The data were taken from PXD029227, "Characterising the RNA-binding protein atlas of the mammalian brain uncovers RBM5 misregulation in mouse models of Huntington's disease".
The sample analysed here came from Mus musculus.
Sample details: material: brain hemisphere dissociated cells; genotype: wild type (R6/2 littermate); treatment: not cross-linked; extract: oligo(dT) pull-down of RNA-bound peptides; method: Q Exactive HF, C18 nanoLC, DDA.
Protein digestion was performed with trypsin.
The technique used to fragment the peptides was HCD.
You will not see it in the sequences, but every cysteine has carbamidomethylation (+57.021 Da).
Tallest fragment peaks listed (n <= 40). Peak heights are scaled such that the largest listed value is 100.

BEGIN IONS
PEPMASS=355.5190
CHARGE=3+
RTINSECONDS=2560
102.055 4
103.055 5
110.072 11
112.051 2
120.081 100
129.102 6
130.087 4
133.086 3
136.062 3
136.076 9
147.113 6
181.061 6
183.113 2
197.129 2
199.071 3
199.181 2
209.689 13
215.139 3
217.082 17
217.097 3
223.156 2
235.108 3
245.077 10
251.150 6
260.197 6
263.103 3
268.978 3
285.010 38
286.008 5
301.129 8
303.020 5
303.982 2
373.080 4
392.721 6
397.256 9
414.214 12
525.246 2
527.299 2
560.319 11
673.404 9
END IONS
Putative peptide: FDELYHLK (99%)
Error: +1.2 ppm | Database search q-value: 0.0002 | Species: Mus musculus | Measured neutral mass: 1063.535 Da | Order taken from the database: F1-D2
Assigned peaks:
- y1, 147.113
- y2, 260.197
- y3, 397.256
- y4, 560.319
- y5, 673.404
- b2, 263.103
- y1-H2O, 129.102
- y1-NH3, 130.087
- y6-H2O 2+, 392.721
- a2, 235.108
- internal DE-CO, 217.082
- internal HL-CO, 223.156
- internal DE, 245.077
- internal HL, 251.150
- internal YH, 301.129
- internal LYH, 414.214
- internal LYHL, 527.299
- immonium E, 102.055
- immonium H, 110.072
- immonium F, 120.081
- immonium Y, 136.076